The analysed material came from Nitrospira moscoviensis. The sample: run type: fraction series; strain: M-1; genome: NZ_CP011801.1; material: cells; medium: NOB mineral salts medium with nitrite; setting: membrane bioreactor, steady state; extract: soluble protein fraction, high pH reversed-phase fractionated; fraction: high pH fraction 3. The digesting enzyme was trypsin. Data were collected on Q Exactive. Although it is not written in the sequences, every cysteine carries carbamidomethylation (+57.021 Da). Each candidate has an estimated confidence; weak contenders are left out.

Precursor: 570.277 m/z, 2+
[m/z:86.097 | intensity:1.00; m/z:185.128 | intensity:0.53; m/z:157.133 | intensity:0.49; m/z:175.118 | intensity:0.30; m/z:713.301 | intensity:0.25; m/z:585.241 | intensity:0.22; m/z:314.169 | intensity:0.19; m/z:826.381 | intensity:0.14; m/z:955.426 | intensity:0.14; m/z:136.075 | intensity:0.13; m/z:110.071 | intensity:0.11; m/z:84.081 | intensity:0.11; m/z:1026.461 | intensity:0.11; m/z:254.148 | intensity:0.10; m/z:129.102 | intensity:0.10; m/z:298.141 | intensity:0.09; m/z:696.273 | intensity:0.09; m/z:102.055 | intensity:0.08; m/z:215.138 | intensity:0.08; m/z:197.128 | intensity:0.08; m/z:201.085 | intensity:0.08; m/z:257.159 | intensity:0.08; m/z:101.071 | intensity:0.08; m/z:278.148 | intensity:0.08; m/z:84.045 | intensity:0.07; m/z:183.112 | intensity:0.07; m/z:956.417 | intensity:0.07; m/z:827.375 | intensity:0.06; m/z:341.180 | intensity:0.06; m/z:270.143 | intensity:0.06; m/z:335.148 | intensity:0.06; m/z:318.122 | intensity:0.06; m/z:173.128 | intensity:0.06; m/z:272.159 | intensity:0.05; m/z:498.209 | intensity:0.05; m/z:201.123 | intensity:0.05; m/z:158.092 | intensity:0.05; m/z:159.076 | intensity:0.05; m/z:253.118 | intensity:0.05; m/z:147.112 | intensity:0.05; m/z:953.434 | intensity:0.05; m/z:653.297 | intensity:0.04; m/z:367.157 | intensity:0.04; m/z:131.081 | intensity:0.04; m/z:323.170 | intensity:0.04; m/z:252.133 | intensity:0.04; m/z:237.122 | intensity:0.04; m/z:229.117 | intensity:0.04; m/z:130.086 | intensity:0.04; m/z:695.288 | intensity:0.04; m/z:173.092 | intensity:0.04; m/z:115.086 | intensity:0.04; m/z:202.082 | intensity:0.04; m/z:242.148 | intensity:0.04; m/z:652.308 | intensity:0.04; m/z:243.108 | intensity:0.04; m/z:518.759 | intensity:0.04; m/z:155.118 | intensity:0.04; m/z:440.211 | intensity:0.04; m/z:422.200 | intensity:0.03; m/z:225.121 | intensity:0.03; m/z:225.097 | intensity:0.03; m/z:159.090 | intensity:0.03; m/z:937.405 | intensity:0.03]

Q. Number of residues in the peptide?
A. Number of residues: 9.

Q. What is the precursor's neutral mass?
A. 1138.539 Da, the result of (m/z minus 1.00728) times 2.

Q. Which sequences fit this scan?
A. LAELQSYCR (confident)

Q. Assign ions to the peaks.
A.
84.045  imm. E-H2O
86.097  imm. L/I
101.071  imm. Q
102.055  imm. E
136.075  imm. Y
157.133  a2
158.092  y1-NH3
173.092  internal-AE-CO
175.118  y1
185.128  b2
201.085  internal-AE
242.148  internal-LQ
314.169  b3
318.122  y2-NH3
335.148  y2
498.209  y3
585.241  y4
695.288  y5-H2O
696.273  y5-NH3
713.301  y5
826.381  y6
955.426  y7
1026.461  y8

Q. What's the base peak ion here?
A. The peak at m/z 86.097 comes from imm. L/I, that is, the immonium ion of leucine or isoleucine.

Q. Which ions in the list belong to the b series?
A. b2 and b3.